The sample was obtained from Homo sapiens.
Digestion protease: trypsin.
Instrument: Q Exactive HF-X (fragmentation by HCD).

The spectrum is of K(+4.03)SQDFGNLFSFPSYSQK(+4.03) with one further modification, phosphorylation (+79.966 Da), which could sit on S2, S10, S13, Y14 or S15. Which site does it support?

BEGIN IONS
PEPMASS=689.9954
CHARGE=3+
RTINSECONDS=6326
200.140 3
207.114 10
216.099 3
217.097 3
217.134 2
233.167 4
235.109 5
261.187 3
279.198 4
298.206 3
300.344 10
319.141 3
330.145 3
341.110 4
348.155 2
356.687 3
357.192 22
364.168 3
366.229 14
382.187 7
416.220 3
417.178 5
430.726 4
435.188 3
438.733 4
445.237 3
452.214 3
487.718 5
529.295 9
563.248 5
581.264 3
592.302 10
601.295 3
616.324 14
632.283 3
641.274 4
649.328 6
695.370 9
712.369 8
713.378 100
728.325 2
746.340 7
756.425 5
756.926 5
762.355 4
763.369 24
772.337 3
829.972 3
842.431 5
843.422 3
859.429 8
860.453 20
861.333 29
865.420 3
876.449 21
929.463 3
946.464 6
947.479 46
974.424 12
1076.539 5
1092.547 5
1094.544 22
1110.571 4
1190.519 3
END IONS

b7 at 861.333, y8 at 947.479 and y9 at 1094.544 will fit S2 but will not fit S10. The observation of y6 at 713.378, b7 at 861.333 and y8 at 947.479 is consistent with S2 and inconsistent with S13. The assignment to S2 agrees with y6 at 713.378, b7 at 861.333 and y8 at 947.479, while the assignment to Y14 does not. Site = S2; peptide = K(+4.03)S(+79.97)QDFGNLFSFPSYSQK(+4.03).

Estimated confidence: very high
Peak annotations:
int FS-CO	207.114
int SQ	216.099
int FS-H2O	217.097
int FS	235.109
y2-H2O	261.187
y2	279.198
int FGN	319.141
int PSY-H2O	330.145
int PSY	348.155
y6++	357.192
y3	366.229
b7-H3PO4++	382.187
y7++	430.726
int PSYS	435.188
b8-H3PO4++	438.733
b4-H3PO4	445.237
b8++	487.718
y4	529.295
int PSYSQ	563.248
b5-H3PO4	592.302
y5	616.324
b6-H3PO4	649.328
y6-H2O	695.370
y6	713.378
b7-H3PO4	763.369
y7-H2O	842.431
y7-NH3	843.422
y7	860.453
b7	861.333
b8-H3PO4	876.449
y8-H2O	929.463
y8	947.479
b8	974.424
y9-H2O	1076.539
y9	1094.544
b10-H2O	1190.519